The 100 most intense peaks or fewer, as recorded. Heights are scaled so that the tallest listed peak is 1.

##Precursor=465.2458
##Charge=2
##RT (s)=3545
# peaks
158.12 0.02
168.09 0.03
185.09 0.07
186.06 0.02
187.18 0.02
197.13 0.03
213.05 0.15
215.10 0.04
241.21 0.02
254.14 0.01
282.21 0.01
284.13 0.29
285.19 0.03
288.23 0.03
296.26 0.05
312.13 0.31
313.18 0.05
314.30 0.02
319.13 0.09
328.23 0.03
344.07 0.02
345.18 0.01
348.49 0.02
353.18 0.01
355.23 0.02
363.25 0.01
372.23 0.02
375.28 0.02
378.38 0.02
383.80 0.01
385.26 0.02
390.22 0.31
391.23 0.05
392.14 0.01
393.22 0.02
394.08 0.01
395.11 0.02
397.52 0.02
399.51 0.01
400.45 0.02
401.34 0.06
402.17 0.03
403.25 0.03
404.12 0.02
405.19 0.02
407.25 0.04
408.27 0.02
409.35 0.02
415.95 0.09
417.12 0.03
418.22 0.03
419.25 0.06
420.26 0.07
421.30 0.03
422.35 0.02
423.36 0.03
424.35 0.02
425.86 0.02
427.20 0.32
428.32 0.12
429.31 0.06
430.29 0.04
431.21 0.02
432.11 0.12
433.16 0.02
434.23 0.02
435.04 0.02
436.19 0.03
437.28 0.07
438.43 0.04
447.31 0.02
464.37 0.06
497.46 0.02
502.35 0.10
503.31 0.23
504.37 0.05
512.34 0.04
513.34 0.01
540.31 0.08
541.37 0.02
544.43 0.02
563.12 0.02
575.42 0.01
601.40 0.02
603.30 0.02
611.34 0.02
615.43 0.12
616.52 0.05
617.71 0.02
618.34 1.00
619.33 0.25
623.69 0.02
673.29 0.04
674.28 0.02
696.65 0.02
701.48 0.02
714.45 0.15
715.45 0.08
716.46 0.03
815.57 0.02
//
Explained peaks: 319.13 is y3 +SGR | 390.22 is y4 +A | 503.31 is y5 +I | 618.34 is y6 +D | 312.13 is b2 +(+26)-VW | 427.20 is b3 +D | 540.31 is b4 +I | 611.34 is b5 +A | 215.10 is y2-17 | 372.23 is y4-18 | 284.13 is a2 | 512.34 is a4 | 391.23 is y4 isotope | 428.32 is b3 isotope | 504.37 is y5 isotope | 541.37 is b4 isotope | 619.33 is y6 isotope
Ranked matches:
* (+26)-VWDIASGR (confidence 80%)
* none of these (confidence 20%)

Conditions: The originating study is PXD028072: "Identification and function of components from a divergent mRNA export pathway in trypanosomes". The sample analysed here came from Trypanosoma cruzi Dm28c. Recorded for this sample: strain: Dm28c; genotype: wild type. enzyme=trypsin. Source instrument: LTQ Orbitrap XL ETD. The fragment scans are low resolution (about ±0.5 m/z).